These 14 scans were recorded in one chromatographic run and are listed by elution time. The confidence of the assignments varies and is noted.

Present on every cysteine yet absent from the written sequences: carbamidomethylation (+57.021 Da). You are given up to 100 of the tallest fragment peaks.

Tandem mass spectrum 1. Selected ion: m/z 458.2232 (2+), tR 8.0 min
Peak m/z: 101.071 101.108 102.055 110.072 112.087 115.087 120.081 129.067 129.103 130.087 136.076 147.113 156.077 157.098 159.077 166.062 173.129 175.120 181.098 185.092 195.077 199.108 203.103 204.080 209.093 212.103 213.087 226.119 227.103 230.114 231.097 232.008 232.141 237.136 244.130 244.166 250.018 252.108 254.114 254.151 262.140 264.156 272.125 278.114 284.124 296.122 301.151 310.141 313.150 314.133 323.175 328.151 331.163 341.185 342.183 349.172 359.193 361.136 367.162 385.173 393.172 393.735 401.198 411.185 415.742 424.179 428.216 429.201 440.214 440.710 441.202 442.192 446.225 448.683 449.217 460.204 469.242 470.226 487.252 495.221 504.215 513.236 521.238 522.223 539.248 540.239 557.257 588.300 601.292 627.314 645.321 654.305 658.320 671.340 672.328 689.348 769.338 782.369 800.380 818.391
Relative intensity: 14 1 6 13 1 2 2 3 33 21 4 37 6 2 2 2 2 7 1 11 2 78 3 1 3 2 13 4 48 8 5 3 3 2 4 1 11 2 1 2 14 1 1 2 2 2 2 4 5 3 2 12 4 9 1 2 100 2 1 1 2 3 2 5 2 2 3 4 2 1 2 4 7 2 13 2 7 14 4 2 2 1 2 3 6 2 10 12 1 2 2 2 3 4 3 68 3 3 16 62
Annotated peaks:
y1 +K: 147.113
y2 +D: 262.140
y3 +P: 359.193
y4 +Q: 487.252
y4++: 244.130
y5 +T: 588.300
y6 +T: 689.348
y7 +E: 818.391
b2 +PE: 227.103
b3 +T: 328.151
b4 +T: 429.201
b5 +Q: 557.257
b6 +P: 654.305
b7 +D: 769.338
y1-H2O: 129.103
y1-NH3: 130.087
y3-H2O: 341.185
y4-H2O: 469.242
y4-NH3: 470.226
y6-H2O: 671.340
y6-NH3: 672.328
y7-H2O: 800.380
b2-H2O: 209.093
b3-H2O: 310.141
b4-H2O: 411.185
b5-H2O: 539.248
a2: 199.108
precursor-H2O++: 449.217
int PD-CO: 185.092
int TT: 203.103
int TQ-H2O: 212.103
int PD: 213.087
int QP: 226.119
int TQ: 230.114
int ET: 231.097
int TTQ-H2O: 313.150
int TTQ: 331.163
int TTQP: 428.216
int TQPD: 442.192
int ETTQ: 460.204
immonium Q: 101.071
immonium K: 101.108
immonium E: 102.055
Top hit: PETTQPDK
Est. probability: 0.99
Modifications: none | Error: -2.9 ppm | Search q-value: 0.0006 | Order taken from the database: none

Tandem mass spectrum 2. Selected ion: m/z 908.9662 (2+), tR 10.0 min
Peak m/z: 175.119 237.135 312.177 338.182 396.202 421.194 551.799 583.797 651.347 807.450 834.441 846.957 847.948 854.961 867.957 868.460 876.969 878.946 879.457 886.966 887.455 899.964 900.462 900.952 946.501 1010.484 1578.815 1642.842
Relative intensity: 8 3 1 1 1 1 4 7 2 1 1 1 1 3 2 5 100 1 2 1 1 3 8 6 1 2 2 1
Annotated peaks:
y1 +R: 175.119
y2 +H: 312.177
y8: 1010.484
y9++ +R: 583.797
b2 +VH: 237.135
b3 +T: 338.182
b6 +VVD: 651.347
b7 +R: 807.450
y3-NH3: 396.202
y9-CH4SO++: 551.799
b14-CH4SO: 1578.815
precursor-CH4SO++: 876.969
precursor-H2O++: 899.964
precursor-NH3++: 900.462
Top hit: VHTVVDRPQQPM(ox)THR
Est. probability: 0.90
Modifications: oxidation on M12 | Error: +0.9 ppm | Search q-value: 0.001 | Order taken from the database: V1-H2, V4-D6, P8-T13

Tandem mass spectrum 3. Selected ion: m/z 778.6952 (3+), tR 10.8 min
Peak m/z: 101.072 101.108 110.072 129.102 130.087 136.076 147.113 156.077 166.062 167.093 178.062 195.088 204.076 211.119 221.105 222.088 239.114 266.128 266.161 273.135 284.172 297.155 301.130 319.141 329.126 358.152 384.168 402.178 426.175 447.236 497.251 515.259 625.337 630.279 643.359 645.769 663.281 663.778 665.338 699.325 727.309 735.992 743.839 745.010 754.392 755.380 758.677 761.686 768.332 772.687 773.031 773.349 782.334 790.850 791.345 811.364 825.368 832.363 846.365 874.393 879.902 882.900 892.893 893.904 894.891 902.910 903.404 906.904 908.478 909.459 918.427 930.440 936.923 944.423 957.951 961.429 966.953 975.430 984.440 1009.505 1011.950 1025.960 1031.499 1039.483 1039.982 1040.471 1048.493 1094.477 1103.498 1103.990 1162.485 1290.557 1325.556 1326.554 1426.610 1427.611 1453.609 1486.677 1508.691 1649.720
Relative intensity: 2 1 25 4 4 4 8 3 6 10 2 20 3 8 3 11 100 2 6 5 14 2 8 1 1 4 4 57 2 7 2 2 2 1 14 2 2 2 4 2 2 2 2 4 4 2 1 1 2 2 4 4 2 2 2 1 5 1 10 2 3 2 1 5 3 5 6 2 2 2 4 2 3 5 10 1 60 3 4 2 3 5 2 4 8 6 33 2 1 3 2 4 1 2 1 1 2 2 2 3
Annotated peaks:
y1 +K: 147.113
y2 +H: 284.172
y3 +Y: 447.236
y5 +PV: 643.359
y7 +HQ: 908.478
y12: 1508.691
y15++ +AQQ: 918.427
y16++ +P: 966.953
y17++ +Y: 1048.493
y17+++: 699.325
y18+++ +H: 745.010
b2 +TH: 239.114
b3 +Y: 402.178
b11: 1325.556
b11++: 663.281
b12 +T: 1426.610
b13++ +H: 782.334
b14++ +Q: 846.365
b15++ +P: 894.891
b16++ +V: 944.423
b17++ +Y: 1025.960
b18++ +H: 1094.477
y1-H2O: 129.102
y1-NH3: 130.087
y2-H2O: 266.161
y6-NH3: 754.392
y14-NH3++: 874.393
y16-H2O++: 957.951
y17-H2O++: 1039.483
b2-H2O: 221.105
b3-H2O: 384.168
a2: 211.119
precursor-H2O+++: 772.687
int HQ: 266.128
int HY-CO: 273.135
int PAQ: 297.155
int HY: 301.130
int PVYH: 497.251
immonium Q: 101.072
immonium K: 101.108
immonium H: 110.072
immonium Y: 136.076
b11++ M+1: 663.778
y17-H2O++ M+1: 1039.982
b11 M+1: 1326.554
b12 M+1: 1427.611
Top hit: THYPAQQGEYQTHQPVYHK with a sodium ion in place of a proton (+21.982 Da); the site is not settled
Est. probability: 0.90

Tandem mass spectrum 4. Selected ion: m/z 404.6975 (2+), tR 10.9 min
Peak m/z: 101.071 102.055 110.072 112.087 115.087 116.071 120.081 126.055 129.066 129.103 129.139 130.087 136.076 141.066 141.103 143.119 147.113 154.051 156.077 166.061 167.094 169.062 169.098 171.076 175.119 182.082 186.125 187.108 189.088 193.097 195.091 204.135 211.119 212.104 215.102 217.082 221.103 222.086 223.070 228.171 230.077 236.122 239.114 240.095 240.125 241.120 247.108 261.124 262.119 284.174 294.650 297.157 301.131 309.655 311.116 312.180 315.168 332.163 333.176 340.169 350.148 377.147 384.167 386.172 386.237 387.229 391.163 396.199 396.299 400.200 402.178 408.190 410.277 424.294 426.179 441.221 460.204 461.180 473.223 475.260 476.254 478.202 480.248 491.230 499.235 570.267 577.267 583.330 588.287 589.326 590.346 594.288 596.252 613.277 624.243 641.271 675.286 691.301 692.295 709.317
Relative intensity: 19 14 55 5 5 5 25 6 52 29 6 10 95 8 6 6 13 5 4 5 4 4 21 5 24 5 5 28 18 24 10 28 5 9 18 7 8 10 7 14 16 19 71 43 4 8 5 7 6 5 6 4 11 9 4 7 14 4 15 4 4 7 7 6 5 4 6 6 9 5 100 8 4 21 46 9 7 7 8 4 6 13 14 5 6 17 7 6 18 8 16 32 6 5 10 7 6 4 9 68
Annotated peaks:
y1 +K: 147.113
y2 +G: 204.135
y3 +E: 333.176
y4 +F: 480.248
y5 +N: 594.288
y6 +D: 709.317
b2 +VD: 215.102
y1-H2O: 129.103
y1-NH3: 130.087
y2-H2O: 186.125
y3-H2O: 315.168
y5-NH3: 577.267
y6-H2O: 691.301
y6-NH3: 692.295
a2: 187.108
int DNF: 377.147
int NFE: 391.163
immonium E: 102.055
immonium F: 120.081
Top hit: VDNFEGK
Est. probability: 0.99
Modifications: none | Error: +5.1 ppm | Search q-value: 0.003 | Order taken from the database: none

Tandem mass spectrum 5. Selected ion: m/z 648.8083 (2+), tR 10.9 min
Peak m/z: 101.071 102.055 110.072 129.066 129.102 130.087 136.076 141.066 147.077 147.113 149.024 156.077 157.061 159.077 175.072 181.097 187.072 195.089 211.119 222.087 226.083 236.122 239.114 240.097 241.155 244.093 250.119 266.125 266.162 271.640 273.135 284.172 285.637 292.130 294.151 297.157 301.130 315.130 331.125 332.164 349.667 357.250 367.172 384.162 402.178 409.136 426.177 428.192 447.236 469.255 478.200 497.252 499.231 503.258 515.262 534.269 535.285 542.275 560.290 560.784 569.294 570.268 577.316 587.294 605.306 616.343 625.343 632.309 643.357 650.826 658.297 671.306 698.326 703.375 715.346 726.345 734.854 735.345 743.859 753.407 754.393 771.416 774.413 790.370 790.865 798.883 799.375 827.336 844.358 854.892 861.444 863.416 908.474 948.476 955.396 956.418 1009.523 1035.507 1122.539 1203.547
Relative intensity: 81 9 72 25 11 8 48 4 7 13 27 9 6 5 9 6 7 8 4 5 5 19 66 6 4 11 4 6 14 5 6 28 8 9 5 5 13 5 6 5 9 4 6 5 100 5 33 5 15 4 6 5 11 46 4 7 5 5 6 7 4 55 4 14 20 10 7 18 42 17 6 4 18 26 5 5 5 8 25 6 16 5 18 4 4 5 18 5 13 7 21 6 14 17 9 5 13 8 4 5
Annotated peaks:
y5: 503.258
y6 +L: 616.343
y7 +S: 703.375
y8 +A: 774.413
y9 +S: 861.444
y10 +S: 948.476
y11 +S: 1035.507
y12 +S: 1122.539
b2 +SS: 175.072
b2-H2O: 157.061
b3-H2O: 244.093
b4-H2O: 331.125
a2: 147.077
Top hit: SSSSSSASLPSSGR
Est. probability: 0.90
Modifications: none | Error: +5.2 ppm | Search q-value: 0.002 | Order taken from the database: P10-R14

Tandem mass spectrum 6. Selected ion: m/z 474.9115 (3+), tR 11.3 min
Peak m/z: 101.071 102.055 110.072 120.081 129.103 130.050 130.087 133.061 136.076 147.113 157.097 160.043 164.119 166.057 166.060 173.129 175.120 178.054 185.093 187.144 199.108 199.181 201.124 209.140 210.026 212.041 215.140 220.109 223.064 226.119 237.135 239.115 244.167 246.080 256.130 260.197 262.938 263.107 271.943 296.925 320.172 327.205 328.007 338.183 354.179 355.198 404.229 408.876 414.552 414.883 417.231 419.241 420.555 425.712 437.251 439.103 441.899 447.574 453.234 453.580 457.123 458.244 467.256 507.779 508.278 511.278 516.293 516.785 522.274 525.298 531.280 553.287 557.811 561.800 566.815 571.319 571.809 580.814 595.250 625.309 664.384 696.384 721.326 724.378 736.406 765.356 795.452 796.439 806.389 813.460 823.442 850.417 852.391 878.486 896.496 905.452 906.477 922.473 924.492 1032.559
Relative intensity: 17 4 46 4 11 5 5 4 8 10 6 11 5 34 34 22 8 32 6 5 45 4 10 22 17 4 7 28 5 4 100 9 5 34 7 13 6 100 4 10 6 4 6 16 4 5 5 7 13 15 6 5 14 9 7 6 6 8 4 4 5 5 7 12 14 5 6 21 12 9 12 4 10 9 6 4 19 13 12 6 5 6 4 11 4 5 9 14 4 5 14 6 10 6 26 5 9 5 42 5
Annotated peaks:
y2 +PM(ox): 263.107
b2 +VH: 237.135
b3 +T: 338.183
b4 +V: 437.251
b7++ +VDR: 404.229
b9 +PQ: 1032.559
b9++: 516.785
b10++ +Q: 580.814
y1-CH4SO: 102.055
y2-CH4SO: 199.108
y8-CH4SO: 922.473
b3-H2O: 320.172
b4-H2O: 419.241
b9-H2O++: 507.779
b10-H2O++: 571.809
a2: 209.140
precursor-CH4SO+++: 453.580
int PQQ: 354.179
immonium Q: 101.071
immonium H: 110.072
b9-H2O++ M+1: 508.278
Top hit: VHTVVDRPQQPM(ox)
Est. probability: 0.99
Modifications: oxidation on M12 | Error: +2.9 ppm | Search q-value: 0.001 | Order taken from the database: V1-H2, V5-R7, P8-Q9, P11-M12

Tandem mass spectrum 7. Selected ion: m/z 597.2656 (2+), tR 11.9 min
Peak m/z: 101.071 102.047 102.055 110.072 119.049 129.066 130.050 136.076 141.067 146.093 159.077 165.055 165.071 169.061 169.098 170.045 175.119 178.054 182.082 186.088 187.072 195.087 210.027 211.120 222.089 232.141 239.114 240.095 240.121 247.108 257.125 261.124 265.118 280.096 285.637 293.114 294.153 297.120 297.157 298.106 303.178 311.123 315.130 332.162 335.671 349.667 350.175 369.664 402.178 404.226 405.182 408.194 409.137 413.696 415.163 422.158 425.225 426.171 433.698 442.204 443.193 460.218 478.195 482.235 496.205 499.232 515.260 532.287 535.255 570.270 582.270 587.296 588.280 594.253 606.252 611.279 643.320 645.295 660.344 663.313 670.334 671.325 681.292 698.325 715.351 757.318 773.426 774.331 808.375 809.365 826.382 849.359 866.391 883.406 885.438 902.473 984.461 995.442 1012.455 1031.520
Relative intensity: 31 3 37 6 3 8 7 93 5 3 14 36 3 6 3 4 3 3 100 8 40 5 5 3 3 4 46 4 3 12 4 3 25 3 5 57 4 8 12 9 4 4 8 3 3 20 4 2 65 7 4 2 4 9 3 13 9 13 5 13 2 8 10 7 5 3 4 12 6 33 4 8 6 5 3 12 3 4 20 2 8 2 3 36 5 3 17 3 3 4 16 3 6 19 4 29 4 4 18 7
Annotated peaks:
y1 +Y: 182.082
y2 +E: 311.123
y4 +QG: 496.205
b2 +TH: 239.114
b3 +Y: 402.178
b4 +P: 499.232
b5 +A: 570.270
b5++: 285.637
b6 +Q: 698.325
b6++: 349.667
b7 +Q: 826.382
b7++: 413.696
b8 +G: 883.406
b8++: 442.204
b9 +E: 1012.455
y2-H2O: 293.114
y4-H2O: 478.195
y5-H2O: 606.252
b6-NH3: 681.292
b7-H2O: 808.375
b7-NH3: 809.365
b7-NH3++: 405.182
b8-NH3: 866.391
b8-NH3++: 433.698
a2: 211.120
a6: 670.334
a9: 984.461
int GE-CO: 159.077
int GE-H2O: 169.061
int PA: 169.098
int QG: 186.088
int GE: 187.072
int QQ: 257.125
int YP: 261.124
int QGE-H2O: 297.120
int PAQ: 297.157
int QGE: 315.130
int YPA: 332.162
int YPAQ: 460.218
int PAQQG: 482.235
int PAQQGE: 611.279
immonium Q: 101.071
immonium E: 102.055
immonium H: 110.072
immonium Y: 136.076
Top hit: THYPAQQGEY
Est. probability: 0.99
Modifications: none | Error: +1.5 ppm | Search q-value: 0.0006 | Order taken from the database: T1-H2

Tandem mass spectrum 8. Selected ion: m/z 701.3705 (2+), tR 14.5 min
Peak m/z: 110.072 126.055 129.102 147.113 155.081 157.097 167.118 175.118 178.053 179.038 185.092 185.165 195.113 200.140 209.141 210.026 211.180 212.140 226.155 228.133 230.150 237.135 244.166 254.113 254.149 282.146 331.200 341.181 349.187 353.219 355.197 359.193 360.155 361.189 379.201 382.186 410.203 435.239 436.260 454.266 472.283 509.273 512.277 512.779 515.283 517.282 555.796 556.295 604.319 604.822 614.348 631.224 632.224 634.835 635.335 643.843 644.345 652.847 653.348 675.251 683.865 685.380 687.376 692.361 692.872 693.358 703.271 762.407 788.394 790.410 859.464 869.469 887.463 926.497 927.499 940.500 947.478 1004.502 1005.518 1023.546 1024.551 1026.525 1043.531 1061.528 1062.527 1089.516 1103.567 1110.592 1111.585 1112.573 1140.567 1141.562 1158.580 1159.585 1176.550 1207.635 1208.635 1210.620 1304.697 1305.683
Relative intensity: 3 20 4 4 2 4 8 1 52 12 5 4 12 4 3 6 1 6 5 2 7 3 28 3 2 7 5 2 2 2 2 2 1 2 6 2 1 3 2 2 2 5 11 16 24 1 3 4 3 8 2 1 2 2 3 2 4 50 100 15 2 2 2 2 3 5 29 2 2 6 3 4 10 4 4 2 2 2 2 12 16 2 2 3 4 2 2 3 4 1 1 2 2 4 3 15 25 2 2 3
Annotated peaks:
y1 +K: 147.113
y2 +P: 244.166
y3 +S: 331.200
y5 +PS: 515.283
y6 +V: 614.348
y7 +A: 685.380
y9 +PS: 869.469
y9++: 435.239
y10 +G: 926.497
y11 +P: 1023.546
y11++: 512.277
y12 +S: 1110.592
y12++: 555.796
y13 +P: 1207.635
y13++: 604.319
y14 +P: 1304.697
y14++: 652.847
b2 +PP: 195.113
b4 +PS: 379.201
b9: 788.394
b10 +V: 887.463
b13 +PSS: 1158.580
y1-H2O: 129.102
y2-H2O: 226.155
y14-H2O++: 643.843
b4-H2O: 361.189
b13-H2O: 1140.567
a2: 167.118
a10: 859.464
precursor-H2O++: 692.361
int PPS: 282.146
int PSAV: 355.197
int PGPSA: 410.203
int PGPSAV: 509.273
y10 M+1: 927.499
Top hit: PPPSPGPSAVPSSPK
Est. probability: 0.99
Modifications: none | Error: -2.5 ppm | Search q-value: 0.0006 | Order taken from the database: P7-S8, P11-S12

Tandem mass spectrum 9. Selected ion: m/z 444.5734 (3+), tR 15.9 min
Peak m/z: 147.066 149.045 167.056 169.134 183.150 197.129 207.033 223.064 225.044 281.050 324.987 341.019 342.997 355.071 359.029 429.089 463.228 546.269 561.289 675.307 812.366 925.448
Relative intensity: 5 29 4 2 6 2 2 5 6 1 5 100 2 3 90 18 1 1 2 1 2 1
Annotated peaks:
y5: 546.269
y6 +E: 675.307
y7 +H: 812.366
y8 +L: 925.448
y8++: 463.228
y10++ +PV: 561.289
a2: 183.150
Top hit: PIPVLHEGAENR
Est. probability: 0.90
Modifications: none | Error: -0.7 ppm | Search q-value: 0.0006 | Order taken from the database: P1-I2, P3-V4, G8-R12

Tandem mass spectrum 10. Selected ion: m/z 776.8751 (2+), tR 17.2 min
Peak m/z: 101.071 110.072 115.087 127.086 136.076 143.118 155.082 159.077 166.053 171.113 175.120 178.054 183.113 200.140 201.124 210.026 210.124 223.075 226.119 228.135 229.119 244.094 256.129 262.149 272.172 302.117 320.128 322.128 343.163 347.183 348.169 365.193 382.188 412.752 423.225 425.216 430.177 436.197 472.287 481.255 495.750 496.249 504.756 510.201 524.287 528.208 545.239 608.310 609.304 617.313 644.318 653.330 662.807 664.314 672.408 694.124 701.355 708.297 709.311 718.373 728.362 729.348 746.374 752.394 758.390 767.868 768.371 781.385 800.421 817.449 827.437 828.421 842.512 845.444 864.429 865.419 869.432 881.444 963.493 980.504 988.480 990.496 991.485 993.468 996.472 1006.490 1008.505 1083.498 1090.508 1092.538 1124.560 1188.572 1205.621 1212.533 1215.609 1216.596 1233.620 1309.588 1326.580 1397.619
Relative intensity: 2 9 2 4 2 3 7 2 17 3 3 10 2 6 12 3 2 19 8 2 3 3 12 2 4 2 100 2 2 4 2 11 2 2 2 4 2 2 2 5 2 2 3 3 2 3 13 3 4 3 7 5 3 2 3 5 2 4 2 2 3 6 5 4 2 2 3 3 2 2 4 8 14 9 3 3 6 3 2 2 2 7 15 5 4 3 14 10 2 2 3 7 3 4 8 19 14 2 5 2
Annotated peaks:
y1 +M(ox): 166.053
y2 +G: 223.075
y3 +P: 320.128
y5 +PQ: 545.239
y6 +Y: 708.297
b2 +QV: 228.135
b3 +H: 365.193
b6 +PFH: 746.374
b7 +V: 845.444
b7++: 423.225
b8 +Y: 1008.505
b8++: 504.756
b10 +PQ: 1233.620
b10++: 617.313
y2-CH4SO: 159.077
y3-CH4SO: 256.129
y3-H2O: 302.117
y4-H2O: 430.177
y5-NH3: 528.208
y10-CH4SO: 1124.560
b2-H2O: 210.124
b3-H2O: 347.183
b3-NH3: 348.169
b6-H2O: 728.362
b6-NH3: 729.348
b7-H2O: 827.437
b7-NH3: 828.421
b8-H2O: 990.496
b8-NH3: 991.485
b8-H2O++: 495.750
b10-H2O: 1215.609
b10-NH3: 1216.596
b10-H2O++: 608.310
a1: 101.071
a2: 200.140
a7: 817.449
a10: 1205.621
precursor-H2O++: 767.868
int PG-CO: 127.086
int PG: 155.082
int PQ: 226.119
int HPF: 382.188
int VHPF: 481.255
int PFHVY: 644.318
immonium H: 110.072
immonium Y: 136.076
precursor-H2O++ M+1: 768.371
Top hit: QVHPFHVYPQPGM(ox)
Est. probability: 0.99
Modifications: oxidation on M13 | Error: +4.1 ppm | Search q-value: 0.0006 | Order taken from the database: Q1-V2, P4-H6, P9-Q10

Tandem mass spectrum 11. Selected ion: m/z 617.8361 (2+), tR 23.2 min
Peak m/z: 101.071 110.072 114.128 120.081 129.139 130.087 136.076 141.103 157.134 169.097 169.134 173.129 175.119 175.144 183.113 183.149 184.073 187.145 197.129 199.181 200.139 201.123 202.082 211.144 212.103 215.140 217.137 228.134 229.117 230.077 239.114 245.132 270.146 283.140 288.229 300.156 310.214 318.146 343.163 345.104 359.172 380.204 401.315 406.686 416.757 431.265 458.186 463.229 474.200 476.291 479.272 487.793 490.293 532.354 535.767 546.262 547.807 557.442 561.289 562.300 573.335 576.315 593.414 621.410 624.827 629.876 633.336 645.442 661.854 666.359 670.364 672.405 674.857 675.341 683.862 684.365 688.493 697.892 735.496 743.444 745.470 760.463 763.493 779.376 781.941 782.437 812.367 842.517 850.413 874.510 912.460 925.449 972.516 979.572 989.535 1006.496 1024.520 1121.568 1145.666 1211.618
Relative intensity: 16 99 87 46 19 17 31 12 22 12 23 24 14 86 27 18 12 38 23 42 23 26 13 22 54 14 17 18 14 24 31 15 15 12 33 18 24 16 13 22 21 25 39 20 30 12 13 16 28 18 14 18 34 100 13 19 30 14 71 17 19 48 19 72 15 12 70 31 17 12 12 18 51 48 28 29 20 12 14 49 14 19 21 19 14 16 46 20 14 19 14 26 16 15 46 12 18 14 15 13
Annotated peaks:
y1 +R: 175.119
y5: 546.262
y7 +HE: 812.367
y7++: 406.686
y8 +L: 925.449
y8++: 463.229
y9 +V: 1024.520
y10 +P: 1121.568
y10++: 561.289
b2 +IP: 211.144
b3 +V: 310.214
y9-H2O: 1006.496
a2: 183.149
immonium H: 110.072
Top hit: IPVLHEGAENR
Est. probability: 0.65

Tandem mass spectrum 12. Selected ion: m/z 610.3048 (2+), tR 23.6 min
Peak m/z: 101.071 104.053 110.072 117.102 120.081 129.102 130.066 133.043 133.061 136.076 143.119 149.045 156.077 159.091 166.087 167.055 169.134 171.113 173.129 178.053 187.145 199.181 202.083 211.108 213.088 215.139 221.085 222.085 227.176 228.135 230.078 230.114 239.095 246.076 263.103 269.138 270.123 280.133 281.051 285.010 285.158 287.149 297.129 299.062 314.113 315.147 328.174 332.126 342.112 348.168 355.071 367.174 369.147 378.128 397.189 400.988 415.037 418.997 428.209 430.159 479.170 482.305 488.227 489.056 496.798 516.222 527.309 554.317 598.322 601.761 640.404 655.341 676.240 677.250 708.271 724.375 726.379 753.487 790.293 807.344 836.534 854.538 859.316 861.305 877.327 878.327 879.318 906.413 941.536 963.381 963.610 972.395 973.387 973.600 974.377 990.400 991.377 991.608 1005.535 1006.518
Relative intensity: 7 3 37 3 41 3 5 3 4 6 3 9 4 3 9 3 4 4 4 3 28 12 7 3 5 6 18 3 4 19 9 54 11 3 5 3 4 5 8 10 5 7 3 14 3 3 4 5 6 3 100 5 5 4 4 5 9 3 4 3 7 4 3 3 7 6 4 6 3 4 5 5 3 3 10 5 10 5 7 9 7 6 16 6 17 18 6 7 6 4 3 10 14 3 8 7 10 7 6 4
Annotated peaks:
y1 +F: 166.087
y2 +N: 280.133
b2 +VQ: 228.135
b3 +G: 285.158
b6 +LEQ: 655.341
b7 +A: 726.379
y2-NH3: 263.103
y3-NH3: 378.128
b2-NH3: 211.108
immonium Q: 101.071
immonium F: 120.081
Top hit: VQGLEQAVDNF
Est. probability: 0.75

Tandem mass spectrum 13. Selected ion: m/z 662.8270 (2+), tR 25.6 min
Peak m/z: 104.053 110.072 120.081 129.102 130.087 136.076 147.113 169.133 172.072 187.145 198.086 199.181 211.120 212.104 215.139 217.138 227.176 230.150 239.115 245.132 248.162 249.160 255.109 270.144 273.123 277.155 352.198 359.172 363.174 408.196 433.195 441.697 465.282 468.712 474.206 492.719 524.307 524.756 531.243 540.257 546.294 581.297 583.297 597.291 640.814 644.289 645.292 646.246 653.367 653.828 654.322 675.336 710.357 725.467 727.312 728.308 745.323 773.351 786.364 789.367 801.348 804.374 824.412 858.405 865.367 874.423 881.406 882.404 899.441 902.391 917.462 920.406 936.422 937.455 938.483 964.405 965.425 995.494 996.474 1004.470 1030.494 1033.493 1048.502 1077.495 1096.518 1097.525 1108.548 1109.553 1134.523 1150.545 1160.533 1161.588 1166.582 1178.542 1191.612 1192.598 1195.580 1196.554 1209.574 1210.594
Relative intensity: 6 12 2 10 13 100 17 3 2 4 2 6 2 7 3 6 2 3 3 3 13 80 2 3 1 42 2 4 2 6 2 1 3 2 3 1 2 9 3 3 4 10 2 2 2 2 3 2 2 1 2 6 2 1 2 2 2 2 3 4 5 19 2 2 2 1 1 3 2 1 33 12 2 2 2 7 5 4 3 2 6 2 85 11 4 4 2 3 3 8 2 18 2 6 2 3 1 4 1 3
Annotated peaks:
y1 +K: 147.113
y2 +T: 248.162
y4 +YL: 524.307
y5 +E(na): 675.336
y6 +E: 804.374
y7 +I: 917.462
y8 +M: 1048.502
y8++: 524.756
y9 +L: 1161.588
y9++: 581.297
b2 +YL: 277.155
b3 +M: 408.196
b6 +IEE(na): 801.348
b7 +Y: 964.405
b8 +L: 1077.495
b9 +T: 1178.542
y1-H2O: 129.102
y1-NH3: 130.087
y2-H2O: 230.150
y6-H2O: 786.364
y8-H2O: 1030.494
b9-H2O: 1160.533
a2: 249.160
a6: 773.351
a7: 936.422
a9: 1150.545
precursor-H2O++: 653.828
int LT-CO: 187.145
int LT: 215.139
int LM-CO: 217.138
int LM: 245.132
immonium M: 104.053
immonium Y: 136.076
Top hit: YLMIEEYLTK, carrying a sodium ion in place of a proton (+21.982 Da) at an undetermined site
Est. probability: 0.90

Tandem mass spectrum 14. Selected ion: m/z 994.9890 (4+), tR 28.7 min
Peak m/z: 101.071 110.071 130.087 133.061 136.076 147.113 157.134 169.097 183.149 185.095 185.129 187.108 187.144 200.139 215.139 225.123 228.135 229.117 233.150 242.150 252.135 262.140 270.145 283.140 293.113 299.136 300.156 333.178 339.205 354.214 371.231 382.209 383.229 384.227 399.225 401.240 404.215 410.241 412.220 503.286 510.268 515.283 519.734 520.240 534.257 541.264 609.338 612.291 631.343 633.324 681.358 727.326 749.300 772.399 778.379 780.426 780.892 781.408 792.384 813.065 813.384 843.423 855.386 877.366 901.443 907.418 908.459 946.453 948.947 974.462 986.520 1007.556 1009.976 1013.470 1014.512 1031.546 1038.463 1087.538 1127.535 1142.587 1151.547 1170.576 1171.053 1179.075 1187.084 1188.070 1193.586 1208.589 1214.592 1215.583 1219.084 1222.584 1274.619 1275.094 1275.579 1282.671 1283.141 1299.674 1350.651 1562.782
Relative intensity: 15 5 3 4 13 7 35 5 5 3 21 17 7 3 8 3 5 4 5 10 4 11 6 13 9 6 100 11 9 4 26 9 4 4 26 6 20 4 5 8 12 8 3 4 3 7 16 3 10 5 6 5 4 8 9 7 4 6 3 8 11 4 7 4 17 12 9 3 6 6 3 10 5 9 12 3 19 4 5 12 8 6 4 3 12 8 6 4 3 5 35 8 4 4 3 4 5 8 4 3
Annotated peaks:
y1 +K: 147.113
y2 +D: 262.140
y3 +A: 333.178
y4 +A: 404.215
y5 +V: 503.286
y7 +GA: 631.343
y8 +M(ox): 778.379
y9 +E: 907.418
y10 +M: 1038.463
y10++: 519.734
y11 +I: 1151.547
y12 +A: 1222.584
y13 +Q: 1350.651
y15++ +PL: 780.892
y18++ +AD(na)Q: 948.947
y19++ +E: 1013.470
y23++: 1219.084
b2 +AI: 185.129
b3 +D: 300.156
b4 +V: 399.225
b7 +PGQ: 681.358
b8 +V: 780.426
b10 +QV: 1007.556
b12 +YE: 1299.674
y1-NH3: 130.087
y9-CH4SO: 843.423
y10-CH4SO: 974.462
a2: 157.134
a4: 371.231
int QV-CO: 200.139
int QV: 228.135
int ID: 229.117
int LQ: 242.150
int PGQ: 283.140
int YE: 293.113
int PSN: 299.136
int LQP: 339.205
int VPGQ: 382.209
int PLQA: 410.241
int PSNL: 412.220
int PGQVQ: 510.268
int QVYE: 520.240
int YELQ: 534.257
int PSNLE: 541.264
int PGQVQV: 609.338
immonium Q: 101.071
immonium Y: 136.076
Top hit: AIDVPGQVQVYELQPSNLEADQPLQAIMEM(ox)GAVAADK, carrying a sodium ion in place of a proton (+21.982 Da) at an undetermined site
Est. probability: 0.90

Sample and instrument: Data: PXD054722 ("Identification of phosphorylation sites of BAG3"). Origin (species): Homo sapiens. Sample details: strain: HEK293; material: cells; genotype: BAG3-FLAG + CaMKIIδ(D-S)-Myc overexpression; extract: anti-FLAG immunoprecipitate, BAG3 gel band, trypsin digest. Cleaved with trypsin. The mass spectrometer used was Q Exactive, with HCD as the fragmentation method.